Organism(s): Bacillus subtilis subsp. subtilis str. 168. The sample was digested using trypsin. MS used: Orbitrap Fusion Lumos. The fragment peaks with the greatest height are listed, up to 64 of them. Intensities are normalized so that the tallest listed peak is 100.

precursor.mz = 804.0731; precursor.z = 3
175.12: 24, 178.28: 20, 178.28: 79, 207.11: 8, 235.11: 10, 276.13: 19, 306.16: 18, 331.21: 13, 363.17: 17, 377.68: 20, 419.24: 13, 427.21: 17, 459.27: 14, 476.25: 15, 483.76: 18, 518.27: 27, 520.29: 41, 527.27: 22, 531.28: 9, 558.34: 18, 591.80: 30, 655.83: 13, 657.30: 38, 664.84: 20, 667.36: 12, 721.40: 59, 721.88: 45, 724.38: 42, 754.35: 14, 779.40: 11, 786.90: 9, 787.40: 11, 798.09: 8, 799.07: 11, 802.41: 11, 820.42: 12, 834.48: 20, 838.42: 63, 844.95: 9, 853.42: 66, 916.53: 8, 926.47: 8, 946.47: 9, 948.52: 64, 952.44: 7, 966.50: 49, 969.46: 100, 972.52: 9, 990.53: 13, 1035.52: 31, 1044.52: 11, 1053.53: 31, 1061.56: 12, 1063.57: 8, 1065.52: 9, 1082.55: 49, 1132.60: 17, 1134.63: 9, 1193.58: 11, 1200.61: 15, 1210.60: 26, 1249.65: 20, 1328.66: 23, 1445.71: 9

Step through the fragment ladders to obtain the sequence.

The 3+ precursor ion, m/z 804.0731, has neutral mass 2409.197 Da.

y ladder, read from the C-terminal end, beginning with water plus a proton (19.018):
y1 175.12: +156.10 = R
y2 306.16: +131.04 = M
y3 419.24: +113.08 = L/I
y4 520.29: +101.05 = T
y5 667.36: +147.07 = F
y6 724.38: +57.02 = G
y7 838.42: +114.04 = N
y8 969.46: +131.04 = M
y9 1082.55: +113.09 = L/I
y10 1210.60: +128.05 = Q
Delta mass, final y ion to intact peptide (MH+): 1199.60 = a stretch of undetermined residues

b ions: N-terminus first, starting mass one proton (1.007):
b? 657.30: +656.29 = a stretch of undetermined residues
b? 754.35: +97.05 = P
b? 853.42: +99.07 = V
b? 966.50: +113.08 = L/I
b? 1053.53: +87.03 = S
b? 1200.61: +147.08 = F
b? 1328.66: +128.05 = Q

These singly charged ions give only part of the sequence: <656.29>PVLSFQLMNGFTLMR. Leu and Ile weigh the same, so both are written L.

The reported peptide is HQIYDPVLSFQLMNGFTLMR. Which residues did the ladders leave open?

Gap 656.29 -> HQIYD (656.292)
Its calculated mass is 2409.197 Da, and the precursor gives 2409.197.

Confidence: 0.99
Peak identities:
175.12  y1
207.11  internal SF-CO
235.11  internal SF
276.13  internal FQ
306.16  y2
363.17  internal SFQ
377.68  b6²⁺
419.24  y3
427.21  b7²⁺
476.25  internal LSFQ
483.76  b8²⁺
518.27  b9-H2O²⁺
520.29  y4
527.27  b9²⁺
591.80  b10-H2O²⁺
655.83  b11-H2O²⁺
657.30  b5
664.84  b11²⁺
667.36  y5
724.38  y6
754.35  b6
779.40  y13²⁺
786.90  b13²⁺
787.40  b13²⁺ M+1
820.42  y7-H2O
838.42  y7
853.42  b7
952.44  y8-NH3
966.50  b8
969.46  y8
1035.52  b9-H2O
1044.52  b18-NH3²⁺
1053.53  b9
1065.52  y9-NH3
1082.55  y9
1193.58  y10-NH3
1200.61  b10
1210.60  y10
1328.66  b11